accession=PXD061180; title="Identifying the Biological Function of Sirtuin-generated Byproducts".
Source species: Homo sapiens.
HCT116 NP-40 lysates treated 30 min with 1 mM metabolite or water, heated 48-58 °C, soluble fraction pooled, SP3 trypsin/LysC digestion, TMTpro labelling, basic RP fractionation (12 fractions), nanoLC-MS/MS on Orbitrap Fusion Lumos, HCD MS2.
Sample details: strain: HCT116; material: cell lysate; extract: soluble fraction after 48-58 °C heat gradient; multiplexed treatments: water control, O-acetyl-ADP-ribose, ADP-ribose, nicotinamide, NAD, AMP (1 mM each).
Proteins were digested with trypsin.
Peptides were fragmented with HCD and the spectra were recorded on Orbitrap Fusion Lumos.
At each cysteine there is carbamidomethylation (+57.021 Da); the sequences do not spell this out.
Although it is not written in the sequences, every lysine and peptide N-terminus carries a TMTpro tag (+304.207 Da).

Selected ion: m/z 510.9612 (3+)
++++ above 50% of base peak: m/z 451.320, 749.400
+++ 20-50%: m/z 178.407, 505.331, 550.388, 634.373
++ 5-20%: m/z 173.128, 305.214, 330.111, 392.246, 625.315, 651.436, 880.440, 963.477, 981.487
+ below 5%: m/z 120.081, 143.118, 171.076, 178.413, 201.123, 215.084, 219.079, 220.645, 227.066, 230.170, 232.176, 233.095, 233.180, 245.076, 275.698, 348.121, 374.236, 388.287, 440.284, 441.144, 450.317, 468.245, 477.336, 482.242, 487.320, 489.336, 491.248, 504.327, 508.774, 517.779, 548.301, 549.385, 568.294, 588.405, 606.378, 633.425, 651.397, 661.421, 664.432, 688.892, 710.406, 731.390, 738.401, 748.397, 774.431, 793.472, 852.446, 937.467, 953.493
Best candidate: SIEDMTVK, firm
PTMs: only the fixed ones | Calculated monoisotopic mass: 1529.8620 Da | Mass error: -0.2 ppm | Share of listed intensity explained: 78% | Backbone bonds with an ion: 7 of 7 | From protein: CAP-Gly domain-containing linker protein 1 (CLIP1, P30622) | Location: 978-985 | Taxon: Homo sapiens | Residues the ladder does not order: none
Identified fragments:
int TV-CO 173.128
int TV 201.123
int MT-H2O 215.084
int ED-H2O 227.066
int MT 233.095
int ED 245.076
y2++ 275.698
intact tag 305.214
int DMT-H2O 330.111
int DMT 348.121
b1 392.246
y1 451.320
a2 477.336
b2-H2O 487.320
b2 505.331
y2 550.388
a3 606.378
y3-H2O 633.425
b3 634.373
y3 651.436
b4-H2O 731.390
b4 749.400
a5 852.446
b5 880.440
a6 953.493
b6-H2O 963.477
b6 981.487